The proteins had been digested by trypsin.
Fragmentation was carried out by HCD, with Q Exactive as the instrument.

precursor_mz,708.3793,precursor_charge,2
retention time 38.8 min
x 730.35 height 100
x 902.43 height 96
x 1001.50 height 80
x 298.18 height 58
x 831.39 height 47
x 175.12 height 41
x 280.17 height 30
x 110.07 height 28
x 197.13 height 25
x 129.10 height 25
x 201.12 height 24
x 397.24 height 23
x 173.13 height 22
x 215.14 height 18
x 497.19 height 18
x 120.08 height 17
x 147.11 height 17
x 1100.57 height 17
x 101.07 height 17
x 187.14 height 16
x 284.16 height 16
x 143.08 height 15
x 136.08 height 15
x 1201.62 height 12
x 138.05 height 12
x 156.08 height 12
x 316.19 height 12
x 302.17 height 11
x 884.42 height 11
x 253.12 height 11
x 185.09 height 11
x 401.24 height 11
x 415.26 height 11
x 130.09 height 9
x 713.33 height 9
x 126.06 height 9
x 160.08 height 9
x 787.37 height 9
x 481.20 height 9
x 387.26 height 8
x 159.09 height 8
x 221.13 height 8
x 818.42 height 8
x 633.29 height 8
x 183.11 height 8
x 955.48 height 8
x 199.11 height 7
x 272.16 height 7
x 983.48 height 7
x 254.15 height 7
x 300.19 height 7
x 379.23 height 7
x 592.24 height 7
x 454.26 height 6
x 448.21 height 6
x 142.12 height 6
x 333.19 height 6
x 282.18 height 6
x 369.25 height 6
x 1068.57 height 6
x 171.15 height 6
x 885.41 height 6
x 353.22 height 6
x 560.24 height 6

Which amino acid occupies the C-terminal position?
Arginine, symbol R.

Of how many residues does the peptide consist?
14 amino acid residues.

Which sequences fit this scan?
ITTVVATPGQGTDR 0.99

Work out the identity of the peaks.
- immonium Q, 101.07
- int(TV-28), 173.13
- y1, 175.12
- int(TV-18), 183.11
- a2, 187.14
- b2-18, 197.13
- int(TP), 199.11
- int(TV), 201.12
- b2, 215.14
- int(VAT-18), 254.15
- int(VAT), 272.16
- int(TVV-18), 282.18
- int(TTV-18), 284.16
- b3-18, 298.18
- int(TVV), 300.19
- int(TTV), 302.17
- b3, 316.19
- a4, 387.26
- b4-18, 397.24
- int(TTVV), 401.24
- b4, 415.26
- y4, 448.21
- y6, 633.29
- y7, 730.35
- y8, 831.39
- y9-18, 884.42
- y9-17, 885.41
- y9, 902.43
- y10-18, 983.48
- y10, 1001.50
- y11, 1100.57
- y12, 1201.62

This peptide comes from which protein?
Protein kinase shaggy (sgg, P18431), residues 35 to 48 (shared; other genes: 2).